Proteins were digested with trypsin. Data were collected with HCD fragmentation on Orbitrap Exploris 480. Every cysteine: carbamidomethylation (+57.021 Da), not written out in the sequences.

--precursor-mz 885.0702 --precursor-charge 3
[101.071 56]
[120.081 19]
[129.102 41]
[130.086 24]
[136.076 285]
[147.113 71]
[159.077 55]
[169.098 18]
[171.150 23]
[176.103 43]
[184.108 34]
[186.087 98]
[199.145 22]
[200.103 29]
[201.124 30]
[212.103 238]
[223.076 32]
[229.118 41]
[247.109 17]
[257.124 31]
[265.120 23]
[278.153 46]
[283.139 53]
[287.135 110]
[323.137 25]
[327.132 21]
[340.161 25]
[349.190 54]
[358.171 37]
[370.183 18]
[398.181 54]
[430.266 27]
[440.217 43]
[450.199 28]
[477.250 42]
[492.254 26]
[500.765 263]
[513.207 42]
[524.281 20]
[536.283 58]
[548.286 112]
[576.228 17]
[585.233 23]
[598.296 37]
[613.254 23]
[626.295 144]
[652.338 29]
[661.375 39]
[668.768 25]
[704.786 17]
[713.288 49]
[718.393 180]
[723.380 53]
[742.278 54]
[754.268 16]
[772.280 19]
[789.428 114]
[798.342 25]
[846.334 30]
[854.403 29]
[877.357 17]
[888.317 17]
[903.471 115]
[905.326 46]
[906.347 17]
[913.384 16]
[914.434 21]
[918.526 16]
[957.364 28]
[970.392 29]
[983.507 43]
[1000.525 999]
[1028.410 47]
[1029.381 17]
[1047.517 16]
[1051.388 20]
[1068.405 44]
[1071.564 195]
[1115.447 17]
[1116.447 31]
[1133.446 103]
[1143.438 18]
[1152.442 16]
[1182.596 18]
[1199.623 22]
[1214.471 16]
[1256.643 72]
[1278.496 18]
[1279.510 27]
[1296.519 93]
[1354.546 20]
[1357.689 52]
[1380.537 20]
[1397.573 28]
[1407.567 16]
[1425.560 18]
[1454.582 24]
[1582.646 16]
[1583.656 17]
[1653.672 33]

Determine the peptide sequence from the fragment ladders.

Converting the precursor at m/z 885.0702 (3+) to neutral mass gives 2652.189 Da.

Starting from water plus a proton (19.018), the y series reads from the C-terminus:
y1 147.113: +128.095 = K
y2 278.153: +131.040 = M
y3 349.190: +71.037 = A
y4 477.250: +128.060 = Q
y5 548.286: +71.036 = A
y6 661.375: +113.089 = L/I
y7 718.393: +57.018 = G
y8 789.428: +71.035 = A
y9 903.471: +114.043 = N
y10 1000.525: +97.054 = P
y11 1071.564: +71.039 = A
y12 1199.623: +128.059 = Q
y13 1256.643: +57.020 = G
y14 1357.689: +101.046 = T
MH+ - last y ion: 1295.51 = an unread stretch

Starting from a proton (1.007), the b series reads from the N-terminus:
b2 229.118: +228.111 = a gap (could be D + L/I, or E + V, or M + P, in either order)
b4 440.217: +211.099 = a gap (could be N + P, in either order)
b5 626.295: +186.078 = W
b7 798.342: +172.047 = a gap (could be D + G, in either order)
b9 970.392: +172.050 = a gap (could be D + G, in either order)
b10 1133.446: +163.054 = Y
b11 1296.519: +163.073 = Y
b12 1397.573: +101.054 = T
b13 1454.582: +57.009 = G
b14 1582.646: +128.064 = Q
b15 1653.672: +71.026 = A

The steps fix {228.111}{211.099}W{172.047}{172.050}YYTGQAPNAGLAQAMK, where a mass stands for residues that they leave open. Read L as L or I.

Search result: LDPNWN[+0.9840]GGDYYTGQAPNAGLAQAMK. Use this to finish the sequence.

228.111: LD, 228.111 by calculation
211.099: PN, 211.096 by calculation
172.047: N[+0.9840]G, 172.048 by calculation
172.050: GD, 172.048 by calculation
Calculated mass 2652.191 Da; observed 2652.189 Da.

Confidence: 95%
Ions assigned:
  1000.525 y_10
  136.076 immonium Y
  500.765 y_10^2+
  212.103 int PN
  1071.564 y_11
  718.393 y_7
  626.295 b_5
  903.471 y_9
  789.428 y_8
  548.286 y_5
  287.135 int TGQ
  1133.446 b_10
  186.087 int GQ
  1296.519 b_11
  1256.643 y_13
  147.113 y_1
  536.283 y_11^2+
  101.071 immonium Q
  159.077 int TG
  398.181 int PNW
  349.190 y_3
  283.139 int APN
  1357.689 y_14
  278.153 y_2
  983.507 y_10-17
  440.217 b_4
  477.250 y_4
  513.207 int DPNW
  229.118 b_2
  129.102 y_1-18
  661.375 y_6
  358.171 int TGQA
  598.296 a_5
  184.108 int PN-28
  1653.672 b_15
  257.124 int GQA
  201.124 a_2
  200.103 int QA
  970.392 b_9
  450.199 int YTGQ
  1397.573 b_12
  1279.510 b_11-18 isotope
  492.254 y_10-17^2+
  340.161 int PNAG
  798.342 b_7
  1454.582 b_13
  130.086 y_1-17
  265.120 int YT
  1199.623 y_12
  327.132 int YY
  524.281 int PNAGLA
  1380.537 b_12-17
  169.098 int AP
  1278.496 b_11-18
  1182.596 y_12-17
  247.109 int YT-18
  1583.656 b_14 isotope
  1115.447 b_10-18
  1582.646 b_14